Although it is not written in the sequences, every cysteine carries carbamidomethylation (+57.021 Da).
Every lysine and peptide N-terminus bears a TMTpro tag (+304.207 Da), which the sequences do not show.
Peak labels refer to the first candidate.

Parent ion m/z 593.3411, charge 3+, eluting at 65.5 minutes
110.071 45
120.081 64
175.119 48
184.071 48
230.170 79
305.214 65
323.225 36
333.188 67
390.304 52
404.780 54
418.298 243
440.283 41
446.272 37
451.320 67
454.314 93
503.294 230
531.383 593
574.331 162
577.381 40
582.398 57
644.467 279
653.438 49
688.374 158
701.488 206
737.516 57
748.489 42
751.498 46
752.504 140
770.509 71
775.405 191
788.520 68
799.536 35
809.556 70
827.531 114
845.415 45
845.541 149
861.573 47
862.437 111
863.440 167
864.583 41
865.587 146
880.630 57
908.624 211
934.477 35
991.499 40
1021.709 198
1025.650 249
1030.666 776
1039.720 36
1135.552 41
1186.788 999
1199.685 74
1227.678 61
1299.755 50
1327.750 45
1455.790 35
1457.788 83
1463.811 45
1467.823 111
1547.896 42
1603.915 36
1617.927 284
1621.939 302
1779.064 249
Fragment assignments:
y1 175.119
tag ion 305.214
y3 333.188
a1 390.304
b1 418.298
y4 446.272
y5 503.294
b2 531.383
y6 574.331
b3 644.467
y7 688.374
b4 701.488
b5-18 770.509
y8 775.405
b5 788.520
b6-18 827.531
y9-17 845.415
b6 845.541
y9 862.437
ID: ILLGSGASSNAGLTGR
Chance of being right: 99%
Mods: only the fixed ones | Formula: C69[13C]7H133N21[15N]2O25 | Precursor mass error: -0.2 ppm | Intensity explained: 34% | Bond coverage: 14 of 15 | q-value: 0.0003 | Precursor neutral mass: 1777.001 Da

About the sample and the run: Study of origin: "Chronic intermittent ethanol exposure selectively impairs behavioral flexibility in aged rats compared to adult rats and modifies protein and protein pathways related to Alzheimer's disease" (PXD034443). In terms of species, the sample is from Rattus norvegicus. Protein digestion was performed with trypsin. The data come from Q Exactive HF.